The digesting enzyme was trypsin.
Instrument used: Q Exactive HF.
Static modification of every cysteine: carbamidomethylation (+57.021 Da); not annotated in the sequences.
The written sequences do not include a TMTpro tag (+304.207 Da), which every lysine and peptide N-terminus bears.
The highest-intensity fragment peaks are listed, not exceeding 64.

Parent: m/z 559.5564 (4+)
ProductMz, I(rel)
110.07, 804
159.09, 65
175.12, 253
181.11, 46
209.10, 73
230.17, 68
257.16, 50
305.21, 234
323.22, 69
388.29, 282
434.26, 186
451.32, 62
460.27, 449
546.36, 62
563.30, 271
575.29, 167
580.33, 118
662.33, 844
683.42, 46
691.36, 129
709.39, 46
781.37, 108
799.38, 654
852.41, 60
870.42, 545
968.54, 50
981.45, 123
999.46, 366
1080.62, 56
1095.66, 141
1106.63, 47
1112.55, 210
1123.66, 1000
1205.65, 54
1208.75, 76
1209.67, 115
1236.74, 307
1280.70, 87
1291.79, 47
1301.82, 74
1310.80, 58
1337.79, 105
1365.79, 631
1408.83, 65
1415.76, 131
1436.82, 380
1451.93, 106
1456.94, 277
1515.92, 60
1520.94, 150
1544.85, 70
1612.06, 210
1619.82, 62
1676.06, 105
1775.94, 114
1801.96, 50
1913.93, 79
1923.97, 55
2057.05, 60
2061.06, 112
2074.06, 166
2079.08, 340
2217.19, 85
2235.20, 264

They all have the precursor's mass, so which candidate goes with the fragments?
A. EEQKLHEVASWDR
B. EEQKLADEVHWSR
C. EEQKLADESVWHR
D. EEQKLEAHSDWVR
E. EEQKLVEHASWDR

Candidate D: EEQKLEAHSDWVR.

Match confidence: high
Fragment matches: 110.07 imm H; 159.09 imm W; 175.12 y_1; 181.11 int. AH-CO; 209.10 int. AH; 257.16 y_2-NH3; 305.21 intact tag; 434.26 b_1; 460.27 y_3; 563.30 b_2; 575.29 y_4; 662.33 y_5; 691.36 b_3; 781.37 y_6-H2O; 799.38 y_6; 852.41 y_7-H2O; 870.42 y_7; 981.45 y_8-H2O; 999.46 y_8; 1095.66 a_4; 1106.63 b_4-NH3; 1112.55 y_9; 1123.66 b_4; 1208.75 a_5; 1236.74 b_5; 1337.79 a_6; 1365.79 b_6; 1408.83 a_7; 1436.82 b_7; 1544.85 y_10; 1775.94 b_10; 1801.96 y_12; 2235.20 precursor